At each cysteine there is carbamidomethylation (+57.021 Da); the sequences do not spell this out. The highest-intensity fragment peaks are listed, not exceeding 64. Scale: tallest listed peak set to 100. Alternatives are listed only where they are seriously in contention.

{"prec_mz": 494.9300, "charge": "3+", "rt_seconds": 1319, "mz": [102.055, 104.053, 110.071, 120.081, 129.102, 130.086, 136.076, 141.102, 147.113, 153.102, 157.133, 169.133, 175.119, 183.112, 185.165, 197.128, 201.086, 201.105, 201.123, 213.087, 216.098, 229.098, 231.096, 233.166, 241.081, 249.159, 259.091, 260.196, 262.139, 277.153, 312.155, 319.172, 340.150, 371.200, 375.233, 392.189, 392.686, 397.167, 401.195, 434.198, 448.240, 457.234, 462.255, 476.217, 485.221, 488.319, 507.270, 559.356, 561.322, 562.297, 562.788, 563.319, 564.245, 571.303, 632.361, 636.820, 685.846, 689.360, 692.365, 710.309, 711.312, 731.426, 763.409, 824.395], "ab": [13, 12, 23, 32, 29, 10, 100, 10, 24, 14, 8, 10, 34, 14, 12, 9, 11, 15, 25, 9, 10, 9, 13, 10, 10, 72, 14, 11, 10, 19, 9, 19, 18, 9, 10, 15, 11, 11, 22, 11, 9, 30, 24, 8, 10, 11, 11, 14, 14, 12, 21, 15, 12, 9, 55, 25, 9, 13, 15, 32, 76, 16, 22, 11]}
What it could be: {"IPMQTSEHALTVR": "99%"}
PTMs: none
Formula: C63H107N19O20S
Calculated mass: 1481.7660 Da
Mass error: +1.4 ppm
Bonds covered: 8 of 12
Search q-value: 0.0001
Order not shown by the fragments: T5-H8, T11-V12
Ions assigned: 175.119 = y1 | 457.234 = y12(3+) | 636.820 = y11(2+) | 110.071 = imm(H) | 562.788 = y10-NH3(2+) | 559.356 = y5 | 102.055 = imm(E) | 562.297 = y10-H2O(2+) | 104.053 = imm(M) | 488.319 = y4 | 507.270 = y9(2+) | 375.233 = y3 | 571.303 = y10(2+) | 448.240 = y8-NH3(2+)

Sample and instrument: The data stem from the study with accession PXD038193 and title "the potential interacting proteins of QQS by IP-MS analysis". The specimen is from Arabidopsis thaliana. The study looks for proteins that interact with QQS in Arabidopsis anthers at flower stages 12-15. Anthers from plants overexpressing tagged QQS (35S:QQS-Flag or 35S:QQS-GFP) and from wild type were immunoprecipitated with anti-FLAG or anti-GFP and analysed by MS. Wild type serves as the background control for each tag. The sample: material: anthers; time: flower stage 12-15; genotype: QQS overexpression (35S:QQS-GFP); extract: anti-GFP immunoprecipitation. The proteins had been digested by trypsin. Spectra were recorded on LTQ using HCD fragmentation.